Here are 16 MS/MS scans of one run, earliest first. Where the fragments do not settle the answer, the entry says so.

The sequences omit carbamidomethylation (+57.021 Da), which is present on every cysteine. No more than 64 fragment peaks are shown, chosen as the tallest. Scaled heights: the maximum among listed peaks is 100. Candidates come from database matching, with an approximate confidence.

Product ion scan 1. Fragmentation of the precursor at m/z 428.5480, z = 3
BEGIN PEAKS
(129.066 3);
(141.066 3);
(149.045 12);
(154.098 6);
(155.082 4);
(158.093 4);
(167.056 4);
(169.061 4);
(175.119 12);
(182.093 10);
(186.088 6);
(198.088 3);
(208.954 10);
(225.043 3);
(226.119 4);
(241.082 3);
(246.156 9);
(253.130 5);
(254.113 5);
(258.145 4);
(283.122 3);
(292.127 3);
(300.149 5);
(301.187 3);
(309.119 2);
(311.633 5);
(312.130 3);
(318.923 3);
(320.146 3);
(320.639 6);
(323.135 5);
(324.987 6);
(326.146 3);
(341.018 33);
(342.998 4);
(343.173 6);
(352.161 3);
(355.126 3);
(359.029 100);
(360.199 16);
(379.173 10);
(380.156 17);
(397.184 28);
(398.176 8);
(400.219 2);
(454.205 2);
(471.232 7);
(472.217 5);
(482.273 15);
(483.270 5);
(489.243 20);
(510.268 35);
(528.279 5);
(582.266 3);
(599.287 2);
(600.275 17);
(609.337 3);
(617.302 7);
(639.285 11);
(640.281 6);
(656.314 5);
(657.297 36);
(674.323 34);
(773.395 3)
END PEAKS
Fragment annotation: y1+ 175.119, y2+ 246.156, y3+ 360.199, y4+ 489.243, y5+ 617.302, y6+ 674.323, y7+ 773.395, b3+ 254.113, y1-NH3+ 158.093, y3-NH3+ 343.173, y4-H2O+ 471.232, y4-NH3+ 472.217, y5-H2O+ 599.287, y5-NH3+ 600.275, y5-H2O++ 300.149, y6-H2O+ 656.314, y6-NH3+ 657.297, b4-H2O+ 323.135, b5-H2O+ 380.156, a2+ 155.082, a3+ 226.119, int SGL 258.145
Peptide call: [Gln->pyro-Glu]-QAASGLVGQENAR (prob. 99%)
Mass error: -3.4 ppm | Matched intensity: 37% | Bonds covered: 8 of 12

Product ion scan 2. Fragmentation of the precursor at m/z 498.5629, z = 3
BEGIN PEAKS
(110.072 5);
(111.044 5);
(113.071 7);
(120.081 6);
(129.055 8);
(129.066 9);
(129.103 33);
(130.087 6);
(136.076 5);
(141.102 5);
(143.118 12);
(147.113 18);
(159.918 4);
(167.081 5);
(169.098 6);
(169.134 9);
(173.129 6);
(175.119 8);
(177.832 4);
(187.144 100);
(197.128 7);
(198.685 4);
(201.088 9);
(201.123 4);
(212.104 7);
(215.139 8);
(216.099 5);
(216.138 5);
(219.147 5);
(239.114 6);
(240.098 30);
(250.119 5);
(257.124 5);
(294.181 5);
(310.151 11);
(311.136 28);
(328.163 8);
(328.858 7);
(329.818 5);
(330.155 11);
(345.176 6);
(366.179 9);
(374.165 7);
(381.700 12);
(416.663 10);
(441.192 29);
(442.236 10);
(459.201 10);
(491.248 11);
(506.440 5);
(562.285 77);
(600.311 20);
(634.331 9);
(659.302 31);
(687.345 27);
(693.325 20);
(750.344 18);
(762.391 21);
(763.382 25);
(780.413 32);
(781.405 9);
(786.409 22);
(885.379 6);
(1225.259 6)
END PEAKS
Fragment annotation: y1+ 147.113, y4+ 491.248, y5+ 562.285, y6+ 693.325, y7+ 750.344, b2+ 257.124, b3+ 328.163, b4+ 459.201, y1-H2O+ 129.103, y1-NH3+ 130.087, y2-H2O+ 216.138, y3-NH3+ 345.176, b2-H2O+ 239.114, b2-NH3+ 240.098, b3-H2O+ 310.151, b3-NH3+ 311.136, b4-H2O+ 441.192
Peptide call: QQAMPSTGMAEQSK (prob. 99%)
Mass error: +1.2 ppm | Matched intensity: 37% | Bonds covered: 8 of 13

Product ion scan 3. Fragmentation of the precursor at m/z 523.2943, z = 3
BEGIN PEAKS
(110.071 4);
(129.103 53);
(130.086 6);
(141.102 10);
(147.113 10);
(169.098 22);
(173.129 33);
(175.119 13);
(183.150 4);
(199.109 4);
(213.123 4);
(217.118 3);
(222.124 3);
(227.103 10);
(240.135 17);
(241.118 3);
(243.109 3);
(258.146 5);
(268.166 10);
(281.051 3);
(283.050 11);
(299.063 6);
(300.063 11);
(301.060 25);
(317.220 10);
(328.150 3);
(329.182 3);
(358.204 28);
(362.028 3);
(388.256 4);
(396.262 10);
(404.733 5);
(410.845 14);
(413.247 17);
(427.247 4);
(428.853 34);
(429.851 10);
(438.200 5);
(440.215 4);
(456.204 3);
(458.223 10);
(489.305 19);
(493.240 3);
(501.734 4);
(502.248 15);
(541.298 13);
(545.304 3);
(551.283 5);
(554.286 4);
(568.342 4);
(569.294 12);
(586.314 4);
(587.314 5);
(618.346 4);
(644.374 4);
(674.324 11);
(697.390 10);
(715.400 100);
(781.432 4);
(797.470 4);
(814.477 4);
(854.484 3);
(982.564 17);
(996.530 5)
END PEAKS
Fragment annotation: y1+ 147.113, y3+ 317.220, y4+ 388.256, y5+ 489.305, y6+ 618.346, y7+ 715.400, y7++ 358.204, y8+ 814.477, y10+ 982.564, b2+ 258.146, b3+ 329.182, b4+ 458.223, b8++ 427.247, y1-H2O+ 129.103, y1-NH3+ 130.086, y7-H2O+ 697.390, b2-H2O+ 240.135, b2-NH3+ 241.118, b4-H2O+ 440.215, b5-NH3+ 569.294, int PAV 268.166, int PET 328.150, int KPAV 396.262
Peptide call: KEAEKPAVPETAGIK (prob. 99%)
Mass error: -0.4 ppm | Matched intensity: 50% | Bonds covered: 11 of 14

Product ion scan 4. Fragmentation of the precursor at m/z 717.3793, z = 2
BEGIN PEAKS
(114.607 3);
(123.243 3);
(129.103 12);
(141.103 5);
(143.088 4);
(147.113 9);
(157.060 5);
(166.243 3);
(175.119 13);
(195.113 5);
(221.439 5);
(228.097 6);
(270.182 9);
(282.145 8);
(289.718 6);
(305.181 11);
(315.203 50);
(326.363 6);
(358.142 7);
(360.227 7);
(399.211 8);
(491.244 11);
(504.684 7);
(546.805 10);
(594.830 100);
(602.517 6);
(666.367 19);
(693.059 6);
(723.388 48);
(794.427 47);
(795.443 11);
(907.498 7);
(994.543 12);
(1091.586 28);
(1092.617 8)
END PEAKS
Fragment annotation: y1+ 175.119, y3+ 399.211, y6+ 666.367, y7+ 723.388, y8+ 794.427, y9+ 907.498, y10+ 994.543, y11+ 1091.586, y12++ 594.830, b2-H2O+ 157.060, b3-H2O+ 228.097, int PP 195.113, int PPS 282.145
Peptide call: SSAPPSLAGPAVSHR (prob. 99%)
Mass error: +1.2 ppm | Matched intensity: 61% | Bonds covered: 9 of 14

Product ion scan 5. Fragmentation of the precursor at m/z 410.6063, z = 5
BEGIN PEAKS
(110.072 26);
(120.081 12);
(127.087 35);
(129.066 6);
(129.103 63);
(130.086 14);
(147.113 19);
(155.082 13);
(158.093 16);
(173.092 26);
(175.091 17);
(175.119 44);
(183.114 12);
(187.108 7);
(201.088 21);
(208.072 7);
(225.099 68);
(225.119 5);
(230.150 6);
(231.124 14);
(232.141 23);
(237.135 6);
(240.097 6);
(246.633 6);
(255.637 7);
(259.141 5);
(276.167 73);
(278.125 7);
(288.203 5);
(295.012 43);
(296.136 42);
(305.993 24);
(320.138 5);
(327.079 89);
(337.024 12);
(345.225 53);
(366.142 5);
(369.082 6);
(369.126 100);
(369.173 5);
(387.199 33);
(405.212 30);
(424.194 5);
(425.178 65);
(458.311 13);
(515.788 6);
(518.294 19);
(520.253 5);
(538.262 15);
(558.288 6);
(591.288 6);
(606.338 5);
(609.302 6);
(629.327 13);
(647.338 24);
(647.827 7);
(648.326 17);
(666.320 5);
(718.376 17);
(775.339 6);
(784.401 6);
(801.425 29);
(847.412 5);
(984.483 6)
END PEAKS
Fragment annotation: y1+ 175.119, y2+ 276.167, y3+ 405.212, y4+ 518.294, y5+ 647.338, y6+ 718.376, y7+ 847.412, y8+ 984.483, b2+ 225.099, b3+ 296.136, b4+ 425.178, b5+ 538.262, b6+ 609.302, b12++ 666.320, y1-NH3+ 158.093, y2-NH3+ 259.141, y3-H2O+ 387.199, y5-H2O+ 629.327, y11-NH3++ 647.827, b3-H2O+ 278.125, b5-H2O+ 520.253, b6-H2O+ 591.288, int AE-CO 173.092, int AE 201.088, immonium H 110.072
Peptide call: SHAEIAEQAKHEAEIETR (prob. 99%)
Mass error: +1.4 ppm | Matched intensity: 45% | Bonds covered: 13 of 17

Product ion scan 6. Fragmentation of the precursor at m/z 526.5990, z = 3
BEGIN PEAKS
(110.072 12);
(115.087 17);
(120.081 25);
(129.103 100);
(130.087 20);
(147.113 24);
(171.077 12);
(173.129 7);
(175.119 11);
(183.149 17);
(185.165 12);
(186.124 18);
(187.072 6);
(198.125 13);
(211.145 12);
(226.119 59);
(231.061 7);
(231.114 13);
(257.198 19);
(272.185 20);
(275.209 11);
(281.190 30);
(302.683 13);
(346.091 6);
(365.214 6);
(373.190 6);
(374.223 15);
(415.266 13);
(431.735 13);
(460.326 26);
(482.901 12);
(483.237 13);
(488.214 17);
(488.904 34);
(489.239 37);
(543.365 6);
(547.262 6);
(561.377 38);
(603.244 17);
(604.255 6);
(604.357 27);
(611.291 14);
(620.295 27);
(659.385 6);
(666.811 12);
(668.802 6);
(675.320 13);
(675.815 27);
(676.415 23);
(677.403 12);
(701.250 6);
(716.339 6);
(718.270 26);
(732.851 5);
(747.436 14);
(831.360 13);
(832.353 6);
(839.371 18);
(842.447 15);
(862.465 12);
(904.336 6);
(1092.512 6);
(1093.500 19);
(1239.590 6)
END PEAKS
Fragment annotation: y1+ 147.113, y2+ 275.209, y4+ 460.326, y5+ 561.377, y5++ 281.190, y7+ 747.436, y7++ 374.223, y8+ 862.465, y8++ 431.735, y10+ 1092.512, y11+ 1239.590, y11++ 620.295, y13++ 732.851, y13+++ 488.904, b2+ 211.145, b7+ 831.360, y1-H2O+ 129.103, y1-NH3+ 130.087, y2-H2O+ 257.198, y5-H2O+ 543.365, y5-H2O++ 272.185, y7-H2O++ 365.214, y11-H2O++ 611.291, y12-H2O++ 675.320, y12-NH3++ 675.815, a2+ 183.149, int GK 186.124, int DA 187.072, int PQ-CO 198.125, int PQ 226.119, int DD 231.061, int DDD 346.091, int PQF 373.190, int TGKK 415.266, int PQFD 488.214, int PQFDD 603.244, int PQFDDD 718.270, immonium F 120.081, y13+++ isotope 489.239
Peptide call: LPQFDDDADTGKKK (prob. 99%)
Mass error: +1.2 ppm | Matched intensity: 72% | Bonds covered: 10 of 13

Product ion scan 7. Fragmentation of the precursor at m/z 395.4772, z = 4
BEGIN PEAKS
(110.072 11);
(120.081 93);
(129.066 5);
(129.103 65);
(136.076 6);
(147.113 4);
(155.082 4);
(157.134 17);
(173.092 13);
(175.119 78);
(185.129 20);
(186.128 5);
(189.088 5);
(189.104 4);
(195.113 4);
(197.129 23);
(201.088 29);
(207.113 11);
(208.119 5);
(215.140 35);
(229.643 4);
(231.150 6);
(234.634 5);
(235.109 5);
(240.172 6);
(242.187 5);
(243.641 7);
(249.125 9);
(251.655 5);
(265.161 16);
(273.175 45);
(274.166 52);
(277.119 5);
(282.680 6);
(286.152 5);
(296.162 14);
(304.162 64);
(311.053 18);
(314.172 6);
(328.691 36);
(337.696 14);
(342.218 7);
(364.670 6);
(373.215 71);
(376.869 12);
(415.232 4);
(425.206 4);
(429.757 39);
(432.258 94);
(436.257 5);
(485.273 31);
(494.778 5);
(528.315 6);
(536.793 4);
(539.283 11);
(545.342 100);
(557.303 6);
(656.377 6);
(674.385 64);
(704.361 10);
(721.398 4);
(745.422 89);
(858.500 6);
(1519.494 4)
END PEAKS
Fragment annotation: y1+ 175.119, y2+ 304.162, y3+ 432.258, y4+ 545.342, y4++ 273.175, y5+ 674.385, y5++ 337.696, y6+ 745.422, y6++ 373.215, y7+ 858.500, y7++ 429.757, b2++ 129.103, y2-H2O+ 286.152, y3-NH3+ 415.232, y3-NH3++ 208.119, y4-NH3+ 528.315, y5-H2O+ 656.377, y5-H2O++ 328.691, y8-H2O++ 485.273, b2-NH3+ 240.172, b6-NH3+ 704.361, int IA-CO 157.134, int AE-CO 173.092, int IA 185.129, int TS 189.088, int AE 201.088, int SF-CO 207.113, int SF 235.109, int LK 242.187, int FE-CO 249.125, int FE 277.119, int EIA-H2O 296.162, int EIA 314.172, immonium F 120.081
Peptide call: KKTSFEIAELKER (prob. 99%)
Mass error: +1.3 ppm | Matched intensity: 79% | Bonds covered: 8 of 12

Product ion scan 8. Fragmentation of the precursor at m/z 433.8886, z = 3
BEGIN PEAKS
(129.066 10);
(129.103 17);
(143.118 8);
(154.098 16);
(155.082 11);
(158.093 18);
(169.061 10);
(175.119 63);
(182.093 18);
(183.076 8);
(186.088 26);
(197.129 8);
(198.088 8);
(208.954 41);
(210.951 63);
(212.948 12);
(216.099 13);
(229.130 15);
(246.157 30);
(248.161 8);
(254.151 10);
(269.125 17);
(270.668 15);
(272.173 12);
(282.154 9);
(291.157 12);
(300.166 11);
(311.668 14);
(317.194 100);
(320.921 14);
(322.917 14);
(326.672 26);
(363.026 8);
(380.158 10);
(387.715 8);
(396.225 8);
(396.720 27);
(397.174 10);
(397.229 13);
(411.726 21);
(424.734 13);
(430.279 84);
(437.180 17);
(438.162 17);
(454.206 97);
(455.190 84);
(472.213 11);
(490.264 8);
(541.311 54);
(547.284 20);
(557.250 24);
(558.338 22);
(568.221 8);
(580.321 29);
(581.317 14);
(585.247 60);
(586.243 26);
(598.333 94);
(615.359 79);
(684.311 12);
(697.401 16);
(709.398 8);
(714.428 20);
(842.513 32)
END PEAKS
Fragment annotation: y1+ 175.119, y2+ 246.157, y3+ 317.194, y4+ 430.279, y5+ 558.338, y6+ 615.359, y7+ 714.428, b2+ 183.076, b5+ 455.190, y1-NH3+ 158.093, y2-NH3+ 229.130, y3-NH3+ 300.166, y5-NH3+ 541.311, y6-NH3+ 598.333, y7-NH3+ 697.401, b4-H2O+ 380.158, b5-H2O+ 437.180, b5-NH3+ 438.162, b6-H2O+ 568.221, a2+ 155.082, int QG 186.088, int SQ-H2O 198.088, int SQ 216.099
Peptide call: [Gln->pyro-Glu]-QASQGMVGQLAAR (prob. 99%)
Mass error: +3.0 ppm | Matched intensity: 50% | Bonds covered: 9 of 12

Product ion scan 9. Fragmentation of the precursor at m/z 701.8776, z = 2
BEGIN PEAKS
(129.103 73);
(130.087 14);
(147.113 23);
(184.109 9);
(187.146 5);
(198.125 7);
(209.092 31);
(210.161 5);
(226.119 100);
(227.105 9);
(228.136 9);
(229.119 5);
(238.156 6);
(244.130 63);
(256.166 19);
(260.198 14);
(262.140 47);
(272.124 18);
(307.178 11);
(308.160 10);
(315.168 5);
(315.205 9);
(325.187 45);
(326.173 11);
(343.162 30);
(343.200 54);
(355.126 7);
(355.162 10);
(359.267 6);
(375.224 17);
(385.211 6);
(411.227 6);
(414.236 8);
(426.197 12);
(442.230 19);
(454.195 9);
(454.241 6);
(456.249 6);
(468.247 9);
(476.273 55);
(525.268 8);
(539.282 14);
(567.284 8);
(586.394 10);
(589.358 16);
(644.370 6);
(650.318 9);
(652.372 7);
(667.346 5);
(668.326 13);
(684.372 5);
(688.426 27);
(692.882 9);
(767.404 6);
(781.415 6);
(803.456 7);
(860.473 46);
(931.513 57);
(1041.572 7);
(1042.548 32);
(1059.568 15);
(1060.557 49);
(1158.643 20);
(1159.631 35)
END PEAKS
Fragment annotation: y1+ 147.113, y2+ 262.140, y3+ 375.224, y4+ 476.273, y5+ 589.358, y6+ 688.426, y7+ 803.456, y8+ 860.473, y9+ 931.513, y10+ 1060.557, y11+ 1159.631, y12++ 644.370, b2+ 244.130, b3+ 343.200, y1-H2O+ 129.103, y1-NH3+ 130.087, y10-H2O+ 1042.548, b2-H2O+ 226.119, b2-NH3+ 227.105, b3-H2O+ 325.187, b3-NH3+ 326.173, b5-H2O+ 525.268, a3+ 315.205, int VQ[Deamidated] 229.119, int GDV 272.124, int AGDV 343.162, int GDVI 385.211
Peptide call: DKVQ[Deamidated]AGDVITIDK (prob. 85%) or DKVQAGDVITIDK selected as M+1 (prob. 10%)
Mass error: +3.9 ppm | Matched intensity: 70% | Bonds covered: 12 of 12

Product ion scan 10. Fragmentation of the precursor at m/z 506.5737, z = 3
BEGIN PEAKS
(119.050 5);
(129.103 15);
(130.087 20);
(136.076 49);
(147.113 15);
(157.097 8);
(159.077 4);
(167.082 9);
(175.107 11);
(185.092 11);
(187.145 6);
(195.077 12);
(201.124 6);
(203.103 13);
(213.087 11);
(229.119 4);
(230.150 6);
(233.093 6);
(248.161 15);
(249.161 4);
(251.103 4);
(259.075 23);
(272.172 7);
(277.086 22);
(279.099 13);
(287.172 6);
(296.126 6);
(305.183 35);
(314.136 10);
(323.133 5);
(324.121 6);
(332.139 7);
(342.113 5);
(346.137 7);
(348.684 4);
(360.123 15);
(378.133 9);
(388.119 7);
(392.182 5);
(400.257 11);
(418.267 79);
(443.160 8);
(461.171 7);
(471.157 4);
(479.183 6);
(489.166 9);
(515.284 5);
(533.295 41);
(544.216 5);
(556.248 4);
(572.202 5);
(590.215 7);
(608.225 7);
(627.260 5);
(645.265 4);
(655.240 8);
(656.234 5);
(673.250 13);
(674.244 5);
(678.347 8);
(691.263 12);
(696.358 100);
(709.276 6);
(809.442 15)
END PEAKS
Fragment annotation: y1+ 147.113, y2+ 248.161, y3+ 305.183, y4+ 418.267, y5+ 533.295, y6+ 696.358, y6++ 348.684, y7+ 809.442, b2+ 203.103, b4+ 479.183, b5+ 608.225, b6+ 709.276, y1-H2O+ 129.103, y1-NH3+ 130.087, y2-H2O+ 230.150, y3-H2O+ 287.172, y4-H2O+ 400.257, y4-NH3++ 201.124, y5-H2O+ 515.284, y6-H2O+ 678.347, b2-H2O+ 185.092, b3-H2O+ 314.136, b4-H2O+ 461.171, b5-H2O+ 590.215, b6-H2O+ 691.263, a2+ 175.107, int GT 159.077, int DL 229.119, int YD-CO 251.103, int EM[Oxidation]-H2O 259.075, int EM[Oxidation] 277.086, int YD 279.099, int TEM[Oxidation]-H2O 360.123, int TEM[Oxidation] 378.133, int IYD 392.182, immonium Y 136.076
Peptide call: TTEM[Oxidation]ETIYDLGTK (prob. 99%)
Mass error: +1.7 ppm | Matched intensity: 77% | Bonds covered: 10 of 12

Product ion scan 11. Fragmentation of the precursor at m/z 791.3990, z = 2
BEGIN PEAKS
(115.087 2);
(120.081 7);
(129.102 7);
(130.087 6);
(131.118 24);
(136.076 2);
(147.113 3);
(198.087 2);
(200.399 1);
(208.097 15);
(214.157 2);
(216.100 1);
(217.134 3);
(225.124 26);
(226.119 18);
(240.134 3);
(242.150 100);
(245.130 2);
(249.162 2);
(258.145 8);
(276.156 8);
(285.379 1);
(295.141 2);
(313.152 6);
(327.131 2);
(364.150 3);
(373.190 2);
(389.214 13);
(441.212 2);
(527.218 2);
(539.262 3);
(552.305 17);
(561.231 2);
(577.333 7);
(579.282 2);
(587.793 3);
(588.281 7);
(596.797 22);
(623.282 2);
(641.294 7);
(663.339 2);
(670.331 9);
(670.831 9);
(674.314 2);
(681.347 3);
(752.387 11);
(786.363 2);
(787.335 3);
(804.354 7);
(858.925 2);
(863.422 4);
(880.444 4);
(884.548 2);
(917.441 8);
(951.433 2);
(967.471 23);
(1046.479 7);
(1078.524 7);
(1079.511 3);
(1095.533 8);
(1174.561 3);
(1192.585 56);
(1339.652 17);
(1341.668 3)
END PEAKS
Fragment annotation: y1+ 147.113, y2+ 276.156, y4+ 552.305, y5+ 681.347, y6+ 752.387, y7+ 880.444, y8+ 967.471, y9+ 1095.533, y10++ 596.797, y11+ 1339.652, y11++ 670.331, b2+ 242.150, y1-H2O+ 129.102, y1-NH3+ 130.087, y2-H2O+ 258.145, y5-H2O+ 663.339, y7-NH3+ 863.422, y9-H2O++ 539.262, y10-H2O++ 587.793, y10-NH3++ 588.281, b2-NH3+ 225.124, b10-H2O+ 1174.561, a2+ 214.157, int QS-H2O 198.087, int QS 216.100, int FP-CO 217.134, int PQ 226.119, int FP 245.130, int PQS-H2O 295.141, int PQS 313.152, int AEY 364.150, int QFP 373.190, int PQSQ 441.212, int PQSQAE 641.294, immonium F 120.081, immonium Y 136.076, y11++ isotope 670.831
Peptide call: LQFPQSQAEYIEK selected as M+1 (prob. 90%)
Matched intensity: 66% | Bonds covered: 10 of 12

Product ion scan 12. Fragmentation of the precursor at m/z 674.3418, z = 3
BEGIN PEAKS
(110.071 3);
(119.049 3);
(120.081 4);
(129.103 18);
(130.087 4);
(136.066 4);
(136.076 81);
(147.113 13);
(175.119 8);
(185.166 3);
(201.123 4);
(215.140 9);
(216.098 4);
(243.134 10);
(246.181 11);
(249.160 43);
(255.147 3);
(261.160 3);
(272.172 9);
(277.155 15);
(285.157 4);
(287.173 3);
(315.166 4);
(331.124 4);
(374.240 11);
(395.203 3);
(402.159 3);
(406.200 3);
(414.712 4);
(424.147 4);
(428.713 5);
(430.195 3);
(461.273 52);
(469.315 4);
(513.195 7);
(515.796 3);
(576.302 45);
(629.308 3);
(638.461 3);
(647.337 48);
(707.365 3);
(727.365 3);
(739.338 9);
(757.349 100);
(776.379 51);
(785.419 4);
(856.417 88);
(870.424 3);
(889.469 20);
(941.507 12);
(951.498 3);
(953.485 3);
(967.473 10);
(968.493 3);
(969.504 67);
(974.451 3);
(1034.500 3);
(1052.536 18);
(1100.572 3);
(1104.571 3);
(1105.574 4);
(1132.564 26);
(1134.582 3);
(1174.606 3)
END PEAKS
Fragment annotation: y1+ 147.113, y2+ 246.181, y4+ 374.240, y5+ 461.273, y6+ 576.302, y7+ 647.337, y8+ 776.379, y9+ 889.469, y10+ 1052.536, b7+ 757.349, b8+ 856.417, b8++ 428.713, b9+ 969.504, b10+ 1132.564, y1-H2O+ 129.103, y1-NH3+ 130.087, y7-H2O++ 315.166, b7-H2O+ 739.338, b9-H2O+ 951.498, a9+ 941.507, a10+ 1104.571, int IE-CO 215.140, int SGA 216.098, int IE 243.134, int IY-CO 249.160, int IY 277.155, int AN[Deamidated]SG 331.124, int YIE 406.200, immonium Y 136.076, a10+ isotope 1105.574
Peptide call: ERVEAGDVIYIEAN[Deamidated]SGAVK (prob. 90%)
Mass error: -3.8 ppm | Matched intensity: 86% | Bonds covered: 11 of 18

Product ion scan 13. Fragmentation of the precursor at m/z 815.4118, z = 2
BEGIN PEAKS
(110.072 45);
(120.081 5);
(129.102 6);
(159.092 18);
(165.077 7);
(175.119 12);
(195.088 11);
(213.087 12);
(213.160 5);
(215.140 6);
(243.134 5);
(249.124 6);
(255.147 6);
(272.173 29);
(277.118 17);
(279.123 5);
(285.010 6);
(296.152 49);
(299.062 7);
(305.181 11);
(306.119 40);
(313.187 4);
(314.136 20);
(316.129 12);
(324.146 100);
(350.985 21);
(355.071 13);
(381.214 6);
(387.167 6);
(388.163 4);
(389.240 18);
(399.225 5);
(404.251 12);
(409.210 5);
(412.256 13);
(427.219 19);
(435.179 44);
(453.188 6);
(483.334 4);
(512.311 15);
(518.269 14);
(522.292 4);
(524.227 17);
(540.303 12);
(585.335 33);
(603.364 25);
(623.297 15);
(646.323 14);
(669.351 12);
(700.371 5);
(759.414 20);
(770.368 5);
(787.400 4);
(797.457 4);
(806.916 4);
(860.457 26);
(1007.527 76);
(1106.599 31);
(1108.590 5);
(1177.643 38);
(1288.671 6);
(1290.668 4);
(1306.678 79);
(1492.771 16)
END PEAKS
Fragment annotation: y1+ 175.119, y4+ 518.269, y5+ 646.323, y6+ 759.414, y7+ 860.457, y8+ 1007.527, y9+ 1106.599, y10+ 1177.643, y11+ 1306.678, y12+ 1492.771, b2+ 324.146, b3+ 453.188, b4+ 524.227, b5+ 623.297, b6+ 770.368, y11-H2O+ 1288.671, b3-H2O+ 435.179, a2+ 296.152, int TL 215.140, int FT 249.124, int WE 316.129, int WEA 387.167, immonium H 110.072, immonium F 120.081, immonium W 159.092
Peptide call: HWEAVFTLQSQQR (prob. 99%)
Mass error: +1.9 ppm | Matched intensity: 60% | Bonds covered: 10 of 12

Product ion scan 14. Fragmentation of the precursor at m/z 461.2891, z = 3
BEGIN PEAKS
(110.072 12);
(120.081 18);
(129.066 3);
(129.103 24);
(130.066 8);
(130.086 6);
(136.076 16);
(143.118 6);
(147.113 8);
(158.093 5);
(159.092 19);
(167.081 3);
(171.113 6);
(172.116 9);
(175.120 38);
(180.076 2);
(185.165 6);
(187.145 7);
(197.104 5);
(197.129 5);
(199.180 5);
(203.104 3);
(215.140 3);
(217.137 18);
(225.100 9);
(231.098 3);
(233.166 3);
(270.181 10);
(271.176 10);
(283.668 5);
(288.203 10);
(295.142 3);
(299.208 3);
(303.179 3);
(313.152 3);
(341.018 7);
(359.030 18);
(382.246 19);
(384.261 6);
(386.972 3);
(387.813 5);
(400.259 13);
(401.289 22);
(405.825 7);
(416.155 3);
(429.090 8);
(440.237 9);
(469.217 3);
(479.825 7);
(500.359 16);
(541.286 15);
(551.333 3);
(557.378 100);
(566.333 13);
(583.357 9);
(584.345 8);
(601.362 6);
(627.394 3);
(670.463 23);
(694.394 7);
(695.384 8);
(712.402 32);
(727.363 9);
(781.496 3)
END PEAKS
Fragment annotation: none made
Peptide call: no confident match

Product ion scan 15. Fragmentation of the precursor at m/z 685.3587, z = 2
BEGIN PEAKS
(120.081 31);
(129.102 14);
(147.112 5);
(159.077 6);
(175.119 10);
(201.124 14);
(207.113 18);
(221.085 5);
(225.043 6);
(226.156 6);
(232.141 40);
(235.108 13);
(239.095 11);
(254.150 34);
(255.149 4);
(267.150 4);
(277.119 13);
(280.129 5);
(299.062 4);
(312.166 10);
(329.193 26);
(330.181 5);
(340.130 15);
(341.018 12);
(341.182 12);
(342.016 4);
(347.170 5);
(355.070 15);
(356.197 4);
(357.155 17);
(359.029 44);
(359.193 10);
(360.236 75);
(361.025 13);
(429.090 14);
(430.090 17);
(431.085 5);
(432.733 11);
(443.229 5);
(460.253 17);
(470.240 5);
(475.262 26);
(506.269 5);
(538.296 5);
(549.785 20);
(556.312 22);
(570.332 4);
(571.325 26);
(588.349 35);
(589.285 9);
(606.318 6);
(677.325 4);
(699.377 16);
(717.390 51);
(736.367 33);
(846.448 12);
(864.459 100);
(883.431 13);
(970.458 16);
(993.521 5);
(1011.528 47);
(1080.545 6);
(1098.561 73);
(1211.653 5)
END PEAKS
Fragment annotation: y1+ 147.112, y3+ 360.236, y4+ 475.262, y5+ 588.349, y6+ 717.390, y7+ 864.459, y7++ 432.733, y8+ 1011.528, y9+ 1098.561, y9++ 549.785, y10+ 1211.653, b2+ 159.077, b4+ 359.193, y1-H2O+ 129.102, y5-H2O+ 570.332, y5-NH3+ 571.325, y6-H2O+ 699.377, y7-H2O+ 846.448, y8-H2O+ 993.521, y9-H2O+ 1080.545, b3-H2O+ 254.150, b4-H2O+ 341.182, int IS 201.124, int SF-CO 207.113, int SF 235.108, int FE 277.119, immonium F 120.081
Peptide call: GTISFFEIDGRK (prob. 99%)
Mass error: -0.7 ppm | Matched intensity: 61% | Bonds covered: 9 of 11

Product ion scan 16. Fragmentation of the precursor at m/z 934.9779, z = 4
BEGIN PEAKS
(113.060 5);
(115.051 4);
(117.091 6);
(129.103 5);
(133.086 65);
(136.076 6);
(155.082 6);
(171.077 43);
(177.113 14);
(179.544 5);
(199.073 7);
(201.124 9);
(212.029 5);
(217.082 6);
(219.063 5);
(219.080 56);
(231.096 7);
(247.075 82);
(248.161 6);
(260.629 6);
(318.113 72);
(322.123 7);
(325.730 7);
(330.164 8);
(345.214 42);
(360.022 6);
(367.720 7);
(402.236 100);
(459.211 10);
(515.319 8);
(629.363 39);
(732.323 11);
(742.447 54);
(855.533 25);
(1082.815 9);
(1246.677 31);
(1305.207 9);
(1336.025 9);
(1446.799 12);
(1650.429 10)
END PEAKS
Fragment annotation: y2+ 248.161, y3+ 345.214, y4+ 402.236, y5+ 515.319, y6+ 629.363, y7+ 742.447, y8+ 855.533, y12+ 1246.677, y14+ 1446.799, b2+ 247.075, b3+ 318.113, b7+ 732.323, y1-H2O+ 129.103, a2+ 219.080, int GG 115.051, int GP 155.082, int ES-H2O 199.073, int LS 201.124, int ES 217.082, int TE 231.096, int VTEE 459.211, immonium Y 136.076
Peptide call: DMALSDVTEESEIISELVQTVSLGGNYLLNIGPTK selected as M+1 (prob. 85%)
Matched intensity: 73% | Bonds covered: 12 of 34

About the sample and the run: The sample comes from Homo sapiens. Digest: trypsin. Fragmentation | HCD.